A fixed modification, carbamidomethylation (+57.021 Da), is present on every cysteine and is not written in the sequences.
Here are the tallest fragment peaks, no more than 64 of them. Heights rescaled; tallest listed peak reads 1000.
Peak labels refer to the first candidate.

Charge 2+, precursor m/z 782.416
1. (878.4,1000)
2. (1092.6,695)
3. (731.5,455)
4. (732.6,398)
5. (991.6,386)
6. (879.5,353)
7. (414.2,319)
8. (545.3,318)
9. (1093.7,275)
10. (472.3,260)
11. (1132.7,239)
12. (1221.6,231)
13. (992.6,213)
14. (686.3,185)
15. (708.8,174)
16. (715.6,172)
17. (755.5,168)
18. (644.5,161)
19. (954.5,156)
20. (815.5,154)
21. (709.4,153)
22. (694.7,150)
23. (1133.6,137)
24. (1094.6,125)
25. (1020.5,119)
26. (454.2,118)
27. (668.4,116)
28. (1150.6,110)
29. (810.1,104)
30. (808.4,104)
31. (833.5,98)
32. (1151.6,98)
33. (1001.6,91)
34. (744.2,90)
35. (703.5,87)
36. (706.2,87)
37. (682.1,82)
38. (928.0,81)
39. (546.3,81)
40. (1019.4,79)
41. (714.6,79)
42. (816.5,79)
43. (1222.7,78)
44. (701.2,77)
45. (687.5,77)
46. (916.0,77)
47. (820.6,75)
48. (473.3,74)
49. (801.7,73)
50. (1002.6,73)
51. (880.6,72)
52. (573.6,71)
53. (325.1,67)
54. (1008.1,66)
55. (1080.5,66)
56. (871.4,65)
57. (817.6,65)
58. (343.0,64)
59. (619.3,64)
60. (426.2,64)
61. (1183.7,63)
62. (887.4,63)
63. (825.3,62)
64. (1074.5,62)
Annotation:
| m/z | ion |
|---|---|
| 325.1 | b2-H2O |
| 343.0 | b2 |
| 414.2 | y4 |
| 454.2 | b3-H2O |
| 472.3 | b3 |
| 473.3 | b3 isotope |
| 545.3 | y5 |
| 546.3 | y5 isotope |
| 644.5 | y6 |
| 668.4 | b5-H2O |
| 686.3 | b5 |
| 709.4 | b12++ |
| 731.5 | y7 |
| 815.5 | b6-H2O |
| 833.5 | b6 |
| 878.4 | y8 |
| 879.5 | y8 isotope |
| 991.6 | y9 |
| 992.6 | y9 isotope |
| 1001.6 | b8-H2O |
| 1019.4 | b8 |
| 1074.5 | y10-H2O |
| 1092.6 | y10 |
| 1093.7 | y10 isotope |
| 1150.6 | b9 |
| 1151.6 | b9 isotope |
| 1221.6 | y11 |
| 1222.7 | y11 isotope |
Candidates, best first:
- [Formyl]-WKETLFSVMPGLK (0.60)
- WK[Formyl]ETLFSVMPGLK (0.25)
The fragments leave the site open.

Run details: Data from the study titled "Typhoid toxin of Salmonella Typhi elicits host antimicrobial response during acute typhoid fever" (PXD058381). The sample comes from Homo sapiens. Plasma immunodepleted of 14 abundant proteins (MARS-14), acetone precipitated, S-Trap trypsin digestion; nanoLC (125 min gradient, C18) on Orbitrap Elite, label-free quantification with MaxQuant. Conditions of this sample: material: blood plasma, immunodepleted of 14 abundant proteins. The peptides come from proteins digested with trypsin. Instrument: LTQ Orbitrap Elite; fragmentation: CID. MS2 resolution: low (0.5 m/z tolerance).